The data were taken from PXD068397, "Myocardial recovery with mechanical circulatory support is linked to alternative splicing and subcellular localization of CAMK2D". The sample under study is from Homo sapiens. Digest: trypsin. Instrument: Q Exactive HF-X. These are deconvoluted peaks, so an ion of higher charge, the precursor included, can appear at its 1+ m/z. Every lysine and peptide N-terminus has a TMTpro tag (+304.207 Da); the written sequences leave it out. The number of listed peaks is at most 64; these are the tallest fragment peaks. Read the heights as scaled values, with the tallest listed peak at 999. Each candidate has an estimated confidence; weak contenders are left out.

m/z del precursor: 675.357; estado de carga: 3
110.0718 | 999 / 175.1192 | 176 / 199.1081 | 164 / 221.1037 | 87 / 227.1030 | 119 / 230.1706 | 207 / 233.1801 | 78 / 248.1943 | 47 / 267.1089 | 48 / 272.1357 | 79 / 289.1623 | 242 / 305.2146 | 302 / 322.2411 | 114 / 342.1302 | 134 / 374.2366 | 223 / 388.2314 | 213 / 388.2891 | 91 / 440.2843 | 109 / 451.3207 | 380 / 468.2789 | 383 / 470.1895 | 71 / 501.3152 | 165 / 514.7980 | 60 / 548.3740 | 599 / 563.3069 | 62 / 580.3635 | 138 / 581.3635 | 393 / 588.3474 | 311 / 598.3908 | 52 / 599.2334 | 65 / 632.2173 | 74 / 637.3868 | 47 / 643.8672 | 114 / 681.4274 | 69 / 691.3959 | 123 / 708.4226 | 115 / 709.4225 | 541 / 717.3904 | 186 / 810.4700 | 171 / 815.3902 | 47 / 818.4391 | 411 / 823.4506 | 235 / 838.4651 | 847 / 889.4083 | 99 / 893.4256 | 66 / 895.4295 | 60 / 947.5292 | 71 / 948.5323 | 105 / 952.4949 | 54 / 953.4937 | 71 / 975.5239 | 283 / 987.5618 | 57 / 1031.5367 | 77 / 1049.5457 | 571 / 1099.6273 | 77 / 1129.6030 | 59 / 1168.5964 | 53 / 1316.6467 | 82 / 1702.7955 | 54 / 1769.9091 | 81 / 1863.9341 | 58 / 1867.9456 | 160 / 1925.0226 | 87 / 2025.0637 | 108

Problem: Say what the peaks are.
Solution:
110.0718,imm H
199.1081,internal PE-CO
227.1030,internal PE
267.1089,internal EH
305.2146,intact tag
342.1302,internal PED
440.2843,a1
451.3207,y1
468.2789,b1
470.1895,internal PEDQ
580.3635,y2
581.3635,b2
599.2334,internal PEDQE
681.4274,a3
691.3959,y3-NH3
708.4226,y3
709.4225,b3
810.4700,a4
823.4506,y4
838.4651,b4
947.5292,a5
952.4949,y5
975.5239,b5
1031.5367,y6-H2O
1049.5457,y6
1168.5964,y7-H2O
1316.6467,b8

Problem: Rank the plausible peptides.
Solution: YLQEHPEDQEK, firm

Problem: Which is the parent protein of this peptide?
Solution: Dedicator of cytokinesis protein 5 (DOCK5, Q9H7D0), residues 1575 to 1585.

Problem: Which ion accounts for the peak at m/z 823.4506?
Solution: The m/z 823.4506 peak is y4, meaning the last 4 residues (DQEK), charge 1+.

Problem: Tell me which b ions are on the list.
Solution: b1, b2, b3, b4, b5 and b8.

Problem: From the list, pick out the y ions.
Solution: y1, y2, y3, y4, y5 and y6.